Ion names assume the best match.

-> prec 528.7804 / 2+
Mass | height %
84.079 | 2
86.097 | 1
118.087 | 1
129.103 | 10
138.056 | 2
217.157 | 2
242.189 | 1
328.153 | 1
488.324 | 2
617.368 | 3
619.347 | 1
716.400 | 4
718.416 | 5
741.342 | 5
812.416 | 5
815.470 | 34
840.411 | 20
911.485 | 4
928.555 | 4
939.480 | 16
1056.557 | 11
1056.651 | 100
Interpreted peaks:
118.087 → y1
217.157 → y2
741.342 → b7
840.411 → b8
939.480 → b9
812.416 → a8
911.485 → a9
1056.557 → precursor
86.097 → imm(L/I)
Possible identities:
1. AM(ox)IGHTNVVV, strong
PTMs: oxidation on M2; Elemental formula: C45H77N13O14S; Calculated monoisotopic mass: 1055.5434 Da; Error: +2.7 ppm; Backbone bonds with an ion: 3 of 9; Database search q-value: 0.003; From protein: Activity-dependent neuroprotector homeobox protein (ADNP, Q9H2P0); Protein positions: 253-262; Protein's organism: Homo sapiens; Neutral mass: 1055.546 Da; Stretches of unproven order: A1-N7

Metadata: The sample derives from Homo sapiens. Conditions of this sample: run type: fraction series; strain: SK-N-MC expressing HLA-A*02:01; material: cells; health: Ewing sarcoma; treatment: untreated; extract: HLA class I peptides (bb7.2 immunoprecipitation); fraction: 8. Digestion: none; peptides measured without protease treatment. Acquired on Orbitrap Fusion.